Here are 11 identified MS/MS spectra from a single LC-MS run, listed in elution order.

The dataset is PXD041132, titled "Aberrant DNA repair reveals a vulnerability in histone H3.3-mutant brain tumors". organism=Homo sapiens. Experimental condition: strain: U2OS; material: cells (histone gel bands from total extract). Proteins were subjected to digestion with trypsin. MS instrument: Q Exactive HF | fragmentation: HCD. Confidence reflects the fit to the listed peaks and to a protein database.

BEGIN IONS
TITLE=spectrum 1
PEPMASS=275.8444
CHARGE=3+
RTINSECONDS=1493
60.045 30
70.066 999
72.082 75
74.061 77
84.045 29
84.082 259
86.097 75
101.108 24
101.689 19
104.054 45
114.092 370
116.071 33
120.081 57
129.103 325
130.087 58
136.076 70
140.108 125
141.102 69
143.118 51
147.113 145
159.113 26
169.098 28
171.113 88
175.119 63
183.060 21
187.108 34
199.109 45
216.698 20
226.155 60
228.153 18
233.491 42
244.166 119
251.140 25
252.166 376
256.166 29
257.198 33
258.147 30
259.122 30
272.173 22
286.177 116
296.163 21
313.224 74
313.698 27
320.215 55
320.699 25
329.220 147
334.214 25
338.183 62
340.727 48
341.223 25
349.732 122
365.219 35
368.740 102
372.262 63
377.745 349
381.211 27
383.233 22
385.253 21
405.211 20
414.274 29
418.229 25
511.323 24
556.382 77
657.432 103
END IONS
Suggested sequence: APTK[Propionyl]KPK (0.85)
Modifications: propionylation on K4
Backbone bonds with an ion: 6 of 6
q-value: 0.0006
Fragment ions:
70.066 → imm. P
252.166 → y6^3
377.745 → y6^2
129.103 → y1-H2O
84.082 → imm. K-NH3
329.220 → y5^2
147.113 → y1
244.166 → y2
286.177 → internal TK[Propionyl]
657.432 → y5
368.740 → y6-H2O^2
171.113 → internal PT-CO
74.061 → y1^2
556.382 → y4
313.224 → internal K[Propionyl]K
141.102 → a2
372.262 → y3
226.155 → y2-H2O
130.087 → y1-NH3
320.215 → y5-H2O^2
199.109 → internal PT
365.219 → internal PTK[Propionyl]-H2O
414.274 → internal TK[Propionyl]K
169.098 → b2
511.323 → internal PTK[Propionyl]K
101.108 → imm. K
383.233 → internal PTK[Propionyl]

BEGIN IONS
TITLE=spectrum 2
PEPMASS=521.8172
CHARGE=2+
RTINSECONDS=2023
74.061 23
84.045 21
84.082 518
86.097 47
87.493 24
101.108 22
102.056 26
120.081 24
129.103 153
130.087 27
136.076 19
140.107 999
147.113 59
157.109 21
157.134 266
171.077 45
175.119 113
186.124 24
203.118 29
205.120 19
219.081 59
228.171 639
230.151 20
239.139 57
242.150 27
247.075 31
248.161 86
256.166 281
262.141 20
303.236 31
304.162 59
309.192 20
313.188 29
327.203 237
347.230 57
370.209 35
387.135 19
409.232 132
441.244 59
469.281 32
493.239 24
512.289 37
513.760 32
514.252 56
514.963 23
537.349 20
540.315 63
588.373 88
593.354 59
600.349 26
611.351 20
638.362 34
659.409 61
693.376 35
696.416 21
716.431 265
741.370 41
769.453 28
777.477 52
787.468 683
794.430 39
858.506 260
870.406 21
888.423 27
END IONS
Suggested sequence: K[Propionyl]AAGAGK[Propionyl]VTK (0.85)
Modifications: propionylation on K1 and propionylation on K7
Backbone bonds with an ion: 9 of 9
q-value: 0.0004
Fragment ions:
787.468 → y8
228.171 → a2
84.082 → imm. K-NH3
256.166 → b2
157.134 → a1
716.431 → y7
858.506 → y9
327.203 → b3
129.103 → y1-H2O
588.373 → y5
248.161 → y2
659.409 → y6
147.113 → y1
347.230 → y3
239.139 → b2-NH3
512.289 → b6
370.209 → internal GAGK[Propionyl]
313.188 → internal AGK[Propionyl]
769.453 → y8-H2O
242.150 → internal GK[Propionyl]
130.087 → y1-NH3
74.061 → imm. T
101.108 → imm. K
309.192 → b3-H2O
230.151 → y2-H2O

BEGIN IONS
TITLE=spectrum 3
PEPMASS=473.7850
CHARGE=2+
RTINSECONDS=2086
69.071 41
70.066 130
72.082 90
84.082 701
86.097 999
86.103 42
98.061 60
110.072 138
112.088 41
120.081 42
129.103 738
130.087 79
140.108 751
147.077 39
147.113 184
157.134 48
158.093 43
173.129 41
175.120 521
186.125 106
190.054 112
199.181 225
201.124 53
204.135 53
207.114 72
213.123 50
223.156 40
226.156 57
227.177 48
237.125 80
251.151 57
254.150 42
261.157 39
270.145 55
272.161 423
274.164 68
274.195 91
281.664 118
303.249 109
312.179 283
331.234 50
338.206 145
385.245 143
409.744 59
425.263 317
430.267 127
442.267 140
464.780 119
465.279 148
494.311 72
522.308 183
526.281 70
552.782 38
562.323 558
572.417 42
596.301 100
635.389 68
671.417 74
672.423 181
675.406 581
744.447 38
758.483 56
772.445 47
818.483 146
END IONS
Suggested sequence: SK[Propionyl]LHIHR (0.90)
Modifications: propionylation on K2
Backbone bonds with an ion: 6 of 6
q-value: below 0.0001
Fragment ions:
86.097 → imm. L/I
675.406 → y5
562.323 → y4
175.120 → y1
272.161 → b2
425.263 → y3
312.179 → y2
522.308 → b4
338.206 → y5^2
385.245 → b3
110.072 → imm. H
430.267 → y6^2
464.780 → prec-H2O^2
281.664 → y4^2
494.311 → a4
635.389 → b5
251.151 → internal LH
772.445 → b6
158.093 → y1-NH3
254.150 → b2-H2O
112.088 → imm. R-NH3
223.156 → internal LH-CO

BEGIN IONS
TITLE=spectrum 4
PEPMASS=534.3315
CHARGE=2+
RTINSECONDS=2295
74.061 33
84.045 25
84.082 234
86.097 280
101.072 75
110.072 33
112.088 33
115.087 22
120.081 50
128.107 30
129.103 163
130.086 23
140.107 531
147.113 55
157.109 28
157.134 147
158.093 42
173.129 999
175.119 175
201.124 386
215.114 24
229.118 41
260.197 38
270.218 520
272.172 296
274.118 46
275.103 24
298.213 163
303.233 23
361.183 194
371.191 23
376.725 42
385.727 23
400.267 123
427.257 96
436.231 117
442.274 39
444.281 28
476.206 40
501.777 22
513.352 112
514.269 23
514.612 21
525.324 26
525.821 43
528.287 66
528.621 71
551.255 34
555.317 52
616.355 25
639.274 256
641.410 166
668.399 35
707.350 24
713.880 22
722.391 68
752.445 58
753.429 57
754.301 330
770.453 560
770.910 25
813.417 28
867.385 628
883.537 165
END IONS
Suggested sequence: K[Propionyl]LEQLKPR (0.90)
Modifications: propionylation on K1
Backbone bonds with an ion: 7 of 7
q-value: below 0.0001
Fragment ions:
770.453 → y6
270.218 → a2
272.172 → y2
86.097 → imm. L/I
84.082 → imm. K-NH3
175.119 → y1
641.410 → y5
883.537 → y7
298.213 → b2
157.134 → a1
400.267 → y3
513.352 → y4
427.257 → b3
101.072 → imm. Q
752.445 → y6-H2O
753.429 → y6-NH3
555.317 → b4
525.821 → prec-NH3^2
158.093 → y1-NH3
376.725 → y6-H2O^2
442.274 → y7^2
668.399 → b5
112.088 → imm. R-NH3
157.109 → y1-H2O
525.324 → prec-H2O^2
84.045 → imm. E-H2O
385.727 → y6^2
371.191 → internal LEQ

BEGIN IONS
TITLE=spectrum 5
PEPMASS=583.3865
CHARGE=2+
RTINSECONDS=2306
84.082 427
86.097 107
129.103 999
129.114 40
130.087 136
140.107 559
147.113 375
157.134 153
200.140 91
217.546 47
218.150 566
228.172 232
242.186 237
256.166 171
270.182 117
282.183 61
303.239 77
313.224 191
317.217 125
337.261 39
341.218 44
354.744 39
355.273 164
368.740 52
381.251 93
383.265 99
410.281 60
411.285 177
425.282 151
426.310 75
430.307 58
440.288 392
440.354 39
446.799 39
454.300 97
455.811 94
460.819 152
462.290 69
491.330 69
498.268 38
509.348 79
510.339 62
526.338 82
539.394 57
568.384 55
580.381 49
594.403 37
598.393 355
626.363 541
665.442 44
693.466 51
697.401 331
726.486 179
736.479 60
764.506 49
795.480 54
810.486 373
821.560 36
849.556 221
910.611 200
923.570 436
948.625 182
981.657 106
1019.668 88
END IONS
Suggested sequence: K[Propionyl]AK[Propionyl]KPALVAK (0.85)
Modifications: propionylation on K1 and propionylation on K3
Backbone bonds with an ion: 9 of 9
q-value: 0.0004
Fragment ions:
129.103 → y1-H2O
218.150 → y2
84.082 → imm. K-NH3
440.288 → b3
147.113 → y1
598.393 → y6
228.172 → a2
849.556 → b7
910.611 → y8
313.224 → internal K[Propionyl]K
948.625 → b8
726.486 → y7
256.166 → b2
157.134 → a1
425.282 → b7^2
130.087 → y1-NH3
317.217 → y3
86.097 → imm. L/I
981.657 → y9
455.811 → y8^2
381.251 → internal PALV
200.140 → y2-H2O
1019.668 → b9
491.330 → y9^2
510.339 → b9^2
282.183 → internal PAL
410.281 → internal K[Propionyl]KP
736.479 → b6
430.307 → y4
568.384 → b4
368.740 → b6^2
665.442 → b5
821.560 → a7

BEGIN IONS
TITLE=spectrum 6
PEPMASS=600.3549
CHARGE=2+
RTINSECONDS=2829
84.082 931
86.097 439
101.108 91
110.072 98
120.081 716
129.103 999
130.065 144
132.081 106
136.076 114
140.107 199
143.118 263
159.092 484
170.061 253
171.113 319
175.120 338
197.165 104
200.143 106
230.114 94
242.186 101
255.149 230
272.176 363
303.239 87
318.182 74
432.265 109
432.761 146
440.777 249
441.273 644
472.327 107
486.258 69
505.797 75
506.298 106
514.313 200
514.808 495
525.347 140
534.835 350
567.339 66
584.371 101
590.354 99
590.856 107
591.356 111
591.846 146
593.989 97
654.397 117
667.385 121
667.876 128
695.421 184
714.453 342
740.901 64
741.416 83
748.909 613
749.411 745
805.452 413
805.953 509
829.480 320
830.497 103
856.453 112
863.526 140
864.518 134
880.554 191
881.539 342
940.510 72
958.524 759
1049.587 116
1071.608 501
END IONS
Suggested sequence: KLEDLELK[Propionyl]R (0.90)
Modifications: propionylation on K8
Backbone bonds with an ion: 6 of 8
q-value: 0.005
Fragment ions:
84.082 → imm. K-NH3
958.524 → y7
1071.608 → y8
86.097 → imm. L/I
714.453 → y5
175.120 → y1
829.480 → y6
591.846 → prec-NH3^2
591.356 → prec-H2O^2
472.327 → y3
242.186 → b2
101.108 → a1
940.510 → y7-H2O
486.258 → b4

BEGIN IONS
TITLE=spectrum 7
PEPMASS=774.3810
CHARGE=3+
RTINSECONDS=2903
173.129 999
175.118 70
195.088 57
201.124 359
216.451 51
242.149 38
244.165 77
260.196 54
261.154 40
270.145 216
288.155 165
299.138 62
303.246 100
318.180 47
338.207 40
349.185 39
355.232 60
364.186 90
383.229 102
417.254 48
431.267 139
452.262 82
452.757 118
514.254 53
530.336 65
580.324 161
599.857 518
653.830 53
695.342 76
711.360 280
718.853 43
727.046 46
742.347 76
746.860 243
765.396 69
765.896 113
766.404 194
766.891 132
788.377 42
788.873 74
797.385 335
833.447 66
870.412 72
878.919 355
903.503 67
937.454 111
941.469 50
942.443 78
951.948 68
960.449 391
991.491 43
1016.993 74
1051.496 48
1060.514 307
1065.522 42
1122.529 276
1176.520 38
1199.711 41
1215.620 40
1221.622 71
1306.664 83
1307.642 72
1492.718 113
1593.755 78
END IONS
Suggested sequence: SISLYYTGEK[Propionyl]GQNQDYRGGK with an M+1 precursor (0.90)
Modifications: propionylation on K10
Backbone bonds with an ion: 14 of 19
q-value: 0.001
Fragment ions:
173.129 → a2
960.449 → y16^2
201.124 → b2
878.919 → y15^2
797.385 → y14^2
1060.514 → y18^2
1122.529 → y10
746.860 → y13^2
270.145 → b3-H2O
288.155 → b3
580.324 → y5
1492.718 → y13
937.454 → y8
383.229 → b4-H2O
364.186 → internal SLY
1306.664 → y11
1593.755 → y14
695.342 → y6
1016.993 → y17^2
788.873 → y14-NH3^2
870.412 → y15-NH3^2
951.948 → y16-NH3^2
653.830 → y11^2
1051.496 → y18-H2O^2
417.254 → y4
1065.522 → y9
788.377 → y14-H2O^2
261.154 → y3
242.149 → internal K[Propionyl]G

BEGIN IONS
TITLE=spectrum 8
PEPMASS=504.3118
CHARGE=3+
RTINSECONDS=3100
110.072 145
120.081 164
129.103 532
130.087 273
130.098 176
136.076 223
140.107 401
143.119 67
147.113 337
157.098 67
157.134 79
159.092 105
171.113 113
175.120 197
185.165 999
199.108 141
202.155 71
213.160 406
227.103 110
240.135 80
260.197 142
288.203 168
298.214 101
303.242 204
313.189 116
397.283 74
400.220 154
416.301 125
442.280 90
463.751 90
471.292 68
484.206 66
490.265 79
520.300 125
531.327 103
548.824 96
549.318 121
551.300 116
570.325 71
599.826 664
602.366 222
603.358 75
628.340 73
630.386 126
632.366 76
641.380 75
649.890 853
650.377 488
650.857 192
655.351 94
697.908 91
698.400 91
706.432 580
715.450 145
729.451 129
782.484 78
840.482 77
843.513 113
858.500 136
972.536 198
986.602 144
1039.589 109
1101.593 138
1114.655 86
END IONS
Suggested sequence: VLK[Propionyl]QKEVEQLIK (0.90)
Modifications: propionylation on K3
Backbone bonds with an ion: 9 of 11
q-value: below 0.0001
Fragment ions:
185.165 → a2
649.890 → y10^2
706.432 → y11^2
129.103 → y1-H2O
213.160 → b2
147.113 → y1
130.087 → y1-NH3
986.602 → y8
260.197 → y2
858.500 → y7
729.451 → y6
630.386 → y5
549.318 → y9-NH3^2
313.189 → internal K[Propionyl]Q
298.214 → internal LK[Propionyl]
548.824 → y9-H2O^2
697.908 → y11-NH3^2
1114.655 → y9
782.484 → b6
840.482 → y7-H2O
641.380 → y10-NH3^2
397.283 → b3
570.325 → internal K[Propionyl]QKE
471.292 → y11^3

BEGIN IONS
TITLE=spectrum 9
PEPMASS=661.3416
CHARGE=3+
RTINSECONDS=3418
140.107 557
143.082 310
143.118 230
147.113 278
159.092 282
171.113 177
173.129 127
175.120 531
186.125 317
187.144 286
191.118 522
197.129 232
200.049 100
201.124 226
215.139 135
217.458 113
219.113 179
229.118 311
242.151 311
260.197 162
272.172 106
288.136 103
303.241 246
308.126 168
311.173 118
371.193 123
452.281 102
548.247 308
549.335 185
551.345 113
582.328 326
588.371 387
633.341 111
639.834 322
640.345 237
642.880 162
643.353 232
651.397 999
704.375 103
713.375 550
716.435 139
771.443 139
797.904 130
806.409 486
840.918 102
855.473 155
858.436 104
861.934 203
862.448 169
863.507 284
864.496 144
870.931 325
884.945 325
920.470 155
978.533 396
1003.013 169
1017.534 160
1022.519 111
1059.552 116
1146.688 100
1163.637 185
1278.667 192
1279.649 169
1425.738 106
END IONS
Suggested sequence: AAVEWFDGKDFQGSK[Propionyl]LK (0.85)
Modifications: propionylation on K15
Backbone bonds with an ion: 12 of 16
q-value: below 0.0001
Fragment ions:
713.375 → y12^2
806.409 → y13^2
978.533 → y8
588.371 → y5
582.328 → y10^2
870.931 → y14^2
639.834 → y11^2
242.151 → b3
143.082 → b2
863.507 → y7
159.092 → imm. W
147.113 → y1
861.934 → y14-H2O^2
1278.667 → y11
1163.637 → y10
260.197 → y2
920.470 → y15^2
716.435 → y6
797.904 → y13-NH3^2
371.193 → b4
1425.738 → y12
704.375 → y12-H2O^2

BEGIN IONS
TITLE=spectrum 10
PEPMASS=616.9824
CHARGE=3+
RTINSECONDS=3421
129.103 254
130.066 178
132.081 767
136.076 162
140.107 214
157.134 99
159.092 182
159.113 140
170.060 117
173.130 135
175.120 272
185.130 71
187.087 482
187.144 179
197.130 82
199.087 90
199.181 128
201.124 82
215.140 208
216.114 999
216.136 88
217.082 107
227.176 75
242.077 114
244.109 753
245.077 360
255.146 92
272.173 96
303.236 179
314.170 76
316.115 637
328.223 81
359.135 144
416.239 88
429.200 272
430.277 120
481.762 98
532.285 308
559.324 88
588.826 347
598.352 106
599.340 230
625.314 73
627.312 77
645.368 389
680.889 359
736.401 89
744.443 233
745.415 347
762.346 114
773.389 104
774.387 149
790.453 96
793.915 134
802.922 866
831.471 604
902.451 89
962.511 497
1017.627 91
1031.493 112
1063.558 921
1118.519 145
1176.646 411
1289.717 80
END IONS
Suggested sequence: GWDEALLTMSKGEK[Propionyl]AR with an M+1 precursor (0.90)
Modifications: propionylation on K14
Backbone bonds with an ion: 12 of 15
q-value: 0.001
Fragment ions:
216.114 → a2
1063.558 → y9
802.922 → y14^2
244.109 → b2
316.115 → internal DEA
831.471 → y7
962.511 → y8
1176.646 → y10
645.368 → y11^2
245.077 → internal DE
680.889 → y12^2
588.826 → y10^2
745.415 → y13^2
532.285 → y9^2
429.200 → internal DEAL
175.120 → y1
744.443 → y6
215.140 → internal LT
159.092 → imm. W
187.144 → internal LT-CO
359.135 → b3
793.915 → y14-H2O^2
199.181 → internal LL-CO
430.277 → y3
217.082 → internal DE-CO
157.134 → internal AL-CO
481.762 → y8^2
736.401 → y13-H2O^2
216.136 → internal SK
559.324 → y4
416.239 → y7^2
197.130 → internal LT-H2O
328.223 → internal LLT
1289.717 → y11
314.170 → internal EK[Propionyl]
227.176 → internal LL
185.130 → internal AL

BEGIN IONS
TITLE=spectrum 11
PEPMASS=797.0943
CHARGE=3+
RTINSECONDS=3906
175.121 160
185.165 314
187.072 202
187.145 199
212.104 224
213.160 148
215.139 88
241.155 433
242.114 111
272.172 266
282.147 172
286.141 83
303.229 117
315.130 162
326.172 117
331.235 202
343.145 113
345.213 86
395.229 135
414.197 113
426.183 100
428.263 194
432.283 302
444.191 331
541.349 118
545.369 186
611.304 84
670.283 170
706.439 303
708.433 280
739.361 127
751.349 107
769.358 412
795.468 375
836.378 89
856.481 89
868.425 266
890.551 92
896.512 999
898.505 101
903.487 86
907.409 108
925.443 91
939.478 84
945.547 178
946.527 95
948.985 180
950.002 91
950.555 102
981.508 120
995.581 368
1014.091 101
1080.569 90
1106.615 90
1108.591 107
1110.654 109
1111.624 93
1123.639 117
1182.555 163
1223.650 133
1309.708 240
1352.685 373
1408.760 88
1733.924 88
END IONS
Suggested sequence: LVPNMTPEVVGEQVTSYLTK[Propionyl]K (0.85); or LVPNMTPEVVGEQVTSYLTKK[Propionyl] (0.05)
Modifications: propionylation on K20
Backbone bonds with an ion: 12 of 20
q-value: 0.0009
Fragment ions (first sequence):
896.512 → y7
795.468 → y6
995.581 → y8
444.191 → internal PNMT
185.165 → a2
432.283 → y3
708.433 → y5
1309.708 → y11
331.235 → y2
545.369 → y4
315.130 → internal GEQ
213.160 → b2
981.508 → b9
326.172 → internal PEV
1123.639 → y9
343.145 → internal PNM
414.197 → internal VGEQ
1106.615 → y9-NH3
1080.569 → b10
1408.760 → y12
1733.924 → y15
611.304 → internal PEVVGE
286.141 → internal VGE